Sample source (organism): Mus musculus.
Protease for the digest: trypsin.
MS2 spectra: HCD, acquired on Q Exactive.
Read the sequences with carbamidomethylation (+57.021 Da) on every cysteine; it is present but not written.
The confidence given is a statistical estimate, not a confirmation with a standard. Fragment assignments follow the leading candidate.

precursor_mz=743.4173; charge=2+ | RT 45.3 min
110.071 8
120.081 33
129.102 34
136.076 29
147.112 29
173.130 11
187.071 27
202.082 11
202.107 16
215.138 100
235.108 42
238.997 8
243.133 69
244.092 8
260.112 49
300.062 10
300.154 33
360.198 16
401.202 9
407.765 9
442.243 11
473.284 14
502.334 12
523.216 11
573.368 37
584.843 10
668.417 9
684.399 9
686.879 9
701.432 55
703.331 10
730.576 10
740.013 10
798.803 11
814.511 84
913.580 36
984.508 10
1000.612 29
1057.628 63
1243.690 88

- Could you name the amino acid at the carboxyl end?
  Lysine, i.e. K.

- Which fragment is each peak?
  215.138 -> a2; 1243.690 -> y11; 814.511 -> y6; 243.133 -> b2; 1057.628 -> y9; 701.432 -> y5; 573.368 -> y4; 913.580 -> y7; 129.102 -> y1-H2O; 300.154 -> b3; 147.112 -> y1; 1000.612 -> y8; 187.071 -> internal-EG; 502.334 -> y3; 442.243 -> internal-QAK(+114.04); 584.843 -> y10-H2O^2+; 984.508 -> b10; 686.879 -> y12^2+; 407.765 -> y6^2+; 684.399 -> y5-NH3; 244.092 -> internal-GEG

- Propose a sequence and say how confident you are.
  * IEGEGSVLQAK(+114.04)LK (almost certain, 99%)

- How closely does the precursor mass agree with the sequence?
  Compared with the calculated m/z (743.4172), the error amounts to +0.1 ppm.